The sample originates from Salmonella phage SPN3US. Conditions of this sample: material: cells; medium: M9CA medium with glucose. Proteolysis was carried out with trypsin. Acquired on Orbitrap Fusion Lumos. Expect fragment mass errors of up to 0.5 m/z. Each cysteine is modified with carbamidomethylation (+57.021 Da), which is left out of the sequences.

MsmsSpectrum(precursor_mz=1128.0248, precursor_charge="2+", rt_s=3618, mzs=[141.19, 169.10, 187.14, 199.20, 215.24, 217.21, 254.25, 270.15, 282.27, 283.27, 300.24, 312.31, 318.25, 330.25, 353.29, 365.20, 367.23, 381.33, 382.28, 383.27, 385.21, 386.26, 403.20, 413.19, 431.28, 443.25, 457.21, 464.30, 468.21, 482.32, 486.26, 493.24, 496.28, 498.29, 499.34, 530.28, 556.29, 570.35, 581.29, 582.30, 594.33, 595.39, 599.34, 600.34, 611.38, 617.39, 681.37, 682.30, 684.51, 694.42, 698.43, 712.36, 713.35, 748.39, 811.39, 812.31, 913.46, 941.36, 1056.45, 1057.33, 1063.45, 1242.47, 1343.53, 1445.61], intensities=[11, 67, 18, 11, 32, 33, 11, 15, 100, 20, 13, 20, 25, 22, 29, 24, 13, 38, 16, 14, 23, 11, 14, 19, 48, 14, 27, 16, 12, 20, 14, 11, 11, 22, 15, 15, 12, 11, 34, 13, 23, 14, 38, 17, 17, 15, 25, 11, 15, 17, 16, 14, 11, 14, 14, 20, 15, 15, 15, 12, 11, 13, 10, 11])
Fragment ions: {"365.20": "y(3)", "493.24": "y(4)", "594.33": "y(5)", "681.37": "y(6)", "812.31": "y(7)", "941.36": "y(8)", "1056.45": "y(9)", "1242.47": "y(11)", "1343.53": "y(12)", "215.24": "b(2)", "330.25": "b(3)", "431.28": "b(4)", "599.34": "b(6)", "712.36": "b(7)", "811.39": "b(8)", "413.19": "b(4)-H2O", "581.29": "b(6)-H2O", "694.42": "b(7)-H2O", "187.14": "a(2)", "403.20": "a(4)", "684.51": "a(7)", "582.30": "b(6)-H2O+i", "600.34": "b(6)+i", "682.30": "y(6)+i", "1057.33": "y(9)+i"}
Candidate: LTDTPAIVTTDADEMSTQM(ox)AK - 99%
Theoretical neutral mass: 2254.0345 Da; Precursor error: +0.3 ppm; Measured neutral mass: 2254.035 Da; Order taken from the database: L1-T2, P5-A6, D11-A12, M19-K21